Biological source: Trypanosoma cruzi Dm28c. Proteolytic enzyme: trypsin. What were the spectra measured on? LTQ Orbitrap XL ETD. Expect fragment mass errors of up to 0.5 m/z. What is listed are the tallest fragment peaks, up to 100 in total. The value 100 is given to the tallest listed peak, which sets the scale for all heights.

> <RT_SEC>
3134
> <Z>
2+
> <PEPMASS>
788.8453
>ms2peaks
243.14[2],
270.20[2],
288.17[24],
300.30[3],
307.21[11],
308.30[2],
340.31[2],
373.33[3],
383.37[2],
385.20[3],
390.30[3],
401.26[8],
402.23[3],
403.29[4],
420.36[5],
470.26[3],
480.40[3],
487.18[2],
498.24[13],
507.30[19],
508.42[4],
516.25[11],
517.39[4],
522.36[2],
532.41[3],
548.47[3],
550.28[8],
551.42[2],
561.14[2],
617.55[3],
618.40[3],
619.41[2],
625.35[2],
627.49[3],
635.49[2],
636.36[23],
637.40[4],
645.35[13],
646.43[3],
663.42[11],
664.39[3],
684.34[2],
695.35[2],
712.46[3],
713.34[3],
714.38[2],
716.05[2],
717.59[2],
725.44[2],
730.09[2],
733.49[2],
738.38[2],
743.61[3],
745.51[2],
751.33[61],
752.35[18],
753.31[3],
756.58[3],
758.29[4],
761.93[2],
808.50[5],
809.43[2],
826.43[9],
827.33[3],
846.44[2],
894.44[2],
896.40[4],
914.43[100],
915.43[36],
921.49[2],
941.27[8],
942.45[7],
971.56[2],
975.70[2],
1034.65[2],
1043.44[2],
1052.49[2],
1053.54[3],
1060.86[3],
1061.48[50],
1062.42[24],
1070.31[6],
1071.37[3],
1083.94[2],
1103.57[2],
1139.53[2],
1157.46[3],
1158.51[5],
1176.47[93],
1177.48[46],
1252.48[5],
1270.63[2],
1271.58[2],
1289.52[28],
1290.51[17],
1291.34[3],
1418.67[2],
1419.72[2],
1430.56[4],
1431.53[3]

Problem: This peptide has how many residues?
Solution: The peptide is 13 residues long.

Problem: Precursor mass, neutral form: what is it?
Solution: 1575.676 Da. Working: subtract the proton mass 1.00728 from the m/z, then multiply by 2.

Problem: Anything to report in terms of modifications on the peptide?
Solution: Yes. Modification entry: carbamidomethylation on C12.

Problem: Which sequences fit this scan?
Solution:
1. TGEIDFYDESIC(+57.02)K (0.99)

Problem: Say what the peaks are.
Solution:
y7: 914.43
y9: 1176.47
y6: 751.33
y8: 1061.48
y9 isotope: 1177.48
y7 isotope: 915.43
y10: 1289.52
b3: 288.17
y8 isotope: 1062.42
y5: 636.36
y4: 507.30
y6 isotope: 752.35
y10 isotope: 1290.51
b6-H2O or y10++: 645.35
b5-H2O: 498.24
b5: 516.25
y2: 307.21
b6: 663.42
b7: 826.43
b4: 401.26
b11-H2O: 1252.48
y3: 420.36
y9-H2O: 1158.51
y7-H2O: 896.40
y3-NH3: 403.29
b5 isotope: 517.39
b12: 1430.56
y5 isotope: 637.40
y4 isotope: 508.42
y5-H2O: 618.40
b10: 1157.46
a4: 373.33
b6 isotope: 664.39
b12 isotope: 1431.53
b7 isotope: 827.33
y12++: 738.38
b11: 1270.63
b10-H2O: 1139.53
b9-H2O: 1052.49